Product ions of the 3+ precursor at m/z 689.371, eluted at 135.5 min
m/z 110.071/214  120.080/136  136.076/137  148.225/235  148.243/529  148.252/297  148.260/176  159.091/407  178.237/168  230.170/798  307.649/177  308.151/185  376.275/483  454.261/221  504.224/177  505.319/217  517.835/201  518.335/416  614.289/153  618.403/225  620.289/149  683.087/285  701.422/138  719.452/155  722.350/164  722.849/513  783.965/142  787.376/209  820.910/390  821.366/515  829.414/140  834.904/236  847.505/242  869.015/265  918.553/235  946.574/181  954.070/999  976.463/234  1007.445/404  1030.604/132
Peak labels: 376.28 [y1] | 505.32 [y2] | 618.40 [y3] | 719.45 [y4] | 847.51 [y6] | 946.57 [y7] | 620.29 [b4] | 821.37 [b6] | 1007.45 [b7] | 159.09 [imm W] | 230.17 [intact tag]
Proposed sequence: [+229.1629]-GSMDSNWIVGATLEK[+229.1629]
Confidence in the match: 0.99
Formula: C85[13C]8H150N20[15N]2O28S
Explained intensity: 33%
Backbone bonds with an ion: 9 of 14
From protein: Translocase of outer mitochondrial membrane 40 (TOMM40, A0ABI7Y5E2)
Protein positions: 368-382
Observed mass: 2065.091 Da

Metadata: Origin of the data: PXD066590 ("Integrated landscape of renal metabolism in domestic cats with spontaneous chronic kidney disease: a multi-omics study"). Species sampled: Felis catus. The sample: material: kidney medulla. Proteolytic enzyme: trypsin. Acquisition was done on Orbitrap Fusion Lumos.